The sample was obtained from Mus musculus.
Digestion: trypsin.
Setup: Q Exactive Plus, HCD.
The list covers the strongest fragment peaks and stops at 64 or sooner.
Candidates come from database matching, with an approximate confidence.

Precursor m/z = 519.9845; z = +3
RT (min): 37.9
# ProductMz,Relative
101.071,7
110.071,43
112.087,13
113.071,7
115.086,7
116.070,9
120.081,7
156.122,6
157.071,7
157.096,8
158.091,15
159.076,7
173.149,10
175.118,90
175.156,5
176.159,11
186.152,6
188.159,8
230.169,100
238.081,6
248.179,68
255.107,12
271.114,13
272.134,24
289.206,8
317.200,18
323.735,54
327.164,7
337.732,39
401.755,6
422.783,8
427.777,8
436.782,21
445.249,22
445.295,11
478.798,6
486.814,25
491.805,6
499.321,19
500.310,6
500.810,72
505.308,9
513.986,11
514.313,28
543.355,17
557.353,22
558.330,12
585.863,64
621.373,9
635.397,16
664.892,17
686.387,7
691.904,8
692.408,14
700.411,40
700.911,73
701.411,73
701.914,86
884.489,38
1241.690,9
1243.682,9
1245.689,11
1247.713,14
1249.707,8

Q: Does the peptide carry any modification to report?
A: Yes, as follows: a TMT 6/10/11-plex tag on the N-terminus and a TMT 6/10/11-plex tag on K2.

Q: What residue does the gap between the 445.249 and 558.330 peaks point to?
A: The spacing of 113.081 matches leucine or isoleucine (L/I), whose residue mass is 113.084.

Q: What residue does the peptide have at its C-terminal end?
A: R, arginine.

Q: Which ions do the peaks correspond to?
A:
m/z 230.169: tag ion
m/z 175.118: y1
m/z 500.810: b5++
m/z 585.863: b7++
m/z 337.732: b2++
m/z 884.489: y8
m/z 514.313: p-NH3+++
m/z 272.134: y2-NH3
m/z 557.353: b6++
m/z 445.249: y4
m/z 436.782: b4++
m/z 317.200: b1
m/z 635.397: b8++
m/z 158.091: y1-NH3
m/z 112.087: immonium R-NH3
m/z 558.330: y5
m/z 513.986: p-H2O+++
m/z 621.373: y9++
m/z 427.777: b4-H2O++
m/z 289.206: a1
m/z 101.071: immonium Q
m/z 327.164: internal-PTQ
m/z 686.387: y6
m/z 491.805: b5-H2O++

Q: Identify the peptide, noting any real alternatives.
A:
- (+229.16)-SK(+229.16)PTQIGVNR (99%)